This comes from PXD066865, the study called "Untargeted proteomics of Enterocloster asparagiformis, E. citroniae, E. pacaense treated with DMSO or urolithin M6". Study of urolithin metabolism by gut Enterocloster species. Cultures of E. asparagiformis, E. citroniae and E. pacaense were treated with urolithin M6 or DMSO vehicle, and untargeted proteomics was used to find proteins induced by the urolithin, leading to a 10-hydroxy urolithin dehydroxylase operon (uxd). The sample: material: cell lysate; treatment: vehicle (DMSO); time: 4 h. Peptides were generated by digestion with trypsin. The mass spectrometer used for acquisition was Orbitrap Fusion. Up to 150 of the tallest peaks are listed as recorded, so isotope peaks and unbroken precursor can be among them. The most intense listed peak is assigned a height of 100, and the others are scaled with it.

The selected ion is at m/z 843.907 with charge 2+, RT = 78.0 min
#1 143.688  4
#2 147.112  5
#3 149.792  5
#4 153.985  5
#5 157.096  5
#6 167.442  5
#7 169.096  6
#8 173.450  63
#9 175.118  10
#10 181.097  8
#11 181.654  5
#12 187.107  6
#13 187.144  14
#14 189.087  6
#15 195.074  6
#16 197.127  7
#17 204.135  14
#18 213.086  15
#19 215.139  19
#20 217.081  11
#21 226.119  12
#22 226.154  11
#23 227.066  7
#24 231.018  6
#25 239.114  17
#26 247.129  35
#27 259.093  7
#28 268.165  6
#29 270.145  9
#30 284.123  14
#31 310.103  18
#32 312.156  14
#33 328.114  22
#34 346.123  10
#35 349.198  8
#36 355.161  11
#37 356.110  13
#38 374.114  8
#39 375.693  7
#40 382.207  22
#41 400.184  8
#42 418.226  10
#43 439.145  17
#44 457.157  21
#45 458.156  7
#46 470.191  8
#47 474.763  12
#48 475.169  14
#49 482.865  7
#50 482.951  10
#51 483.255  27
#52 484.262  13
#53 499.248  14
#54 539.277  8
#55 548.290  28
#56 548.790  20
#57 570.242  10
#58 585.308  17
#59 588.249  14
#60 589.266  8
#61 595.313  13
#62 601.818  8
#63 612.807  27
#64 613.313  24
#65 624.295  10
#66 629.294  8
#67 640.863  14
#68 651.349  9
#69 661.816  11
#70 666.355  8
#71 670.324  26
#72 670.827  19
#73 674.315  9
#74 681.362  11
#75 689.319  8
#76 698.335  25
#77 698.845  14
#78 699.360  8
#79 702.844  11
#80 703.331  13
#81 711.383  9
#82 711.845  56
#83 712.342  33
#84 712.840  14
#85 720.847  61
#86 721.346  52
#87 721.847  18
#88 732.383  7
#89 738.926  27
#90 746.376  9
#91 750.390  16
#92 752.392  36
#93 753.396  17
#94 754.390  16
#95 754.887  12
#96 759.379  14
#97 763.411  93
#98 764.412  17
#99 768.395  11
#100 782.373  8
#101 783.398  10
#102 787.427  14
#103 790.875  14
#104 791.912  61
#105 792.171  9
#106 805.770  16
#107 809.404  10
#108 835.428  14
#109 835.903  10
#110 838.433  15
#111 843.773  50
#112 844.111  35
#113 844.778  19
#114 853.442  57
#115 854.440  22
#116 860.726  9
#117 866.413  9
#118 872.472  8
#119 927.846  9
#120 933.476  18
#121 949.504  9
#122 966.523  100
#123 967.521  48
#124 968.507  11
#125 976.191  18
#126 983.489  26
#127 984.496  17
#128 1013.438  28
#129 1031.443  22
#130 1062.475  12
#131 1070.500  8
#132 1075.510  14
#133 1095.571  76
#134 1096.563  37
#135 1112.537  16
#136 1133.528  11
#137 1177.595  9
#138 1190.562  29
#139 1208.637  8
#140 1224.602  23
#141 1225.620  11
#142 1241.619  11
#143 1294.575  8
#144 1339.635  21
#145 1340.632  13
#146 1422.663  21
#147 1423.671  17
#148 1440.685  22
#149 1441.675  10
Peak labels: 226.15 b2, 247.13 y2, 270.15 PTA internal, 328.11 EDT-18 internal, 346.12 EDT internal, 355.16 PQE internal, 418.23 b8-18^2+, 474.76 b9-18^2+, 475.17 EEDT internal, 483.26 b4, 484.26 b4 13C, 539.28 b10-18^2+, 548.29 b10^2+, 548.79 b10^2+ 13C, 612.81 b11^2+, 613.31 b11^2+ 13C, 624.30 PQEPTA internal, 661.82 b12-17^2+, 670.32 b12^2+, 670.83 b12^2+ 13C, 681.36 b6, 711.85 b13-18^2+, 712.34 b13-18^2+ 13C, 712.84 b13-18^2+ 13C2, 720.85 b13^2+, 721.35 b13^2+ 13C, 721.85 b13^2+ 13C2, 752.39 b7, 753.40 b7 13C, 835.43 b8-18, 853.44 b8, 854.44 b8 13C, 949.50 b9-17, 966.52 b9, 967.52 b9 13C, 1095.57 b10, 1224.60 b11, 1339.64 b12, 1340.63 b12 13C, 1422.66 b13-18, 1423.67 b13-18 13C, 1440.69 b13
Proposed peptide: KPQEPTATIEEDTLD
Probability correct: 0.99
Molecular formula: C71H115N17O30
Bond coverage: 10 of 14
Protein: YtxH domain-containing protein (WMQ36_22560, A0ABV1DBL4)
Position in protein: 204-218
Observed mass: 1685.799 Da
Order not shown by the fragments: K1-P2, Q3-E4, P5-T6, L14-D15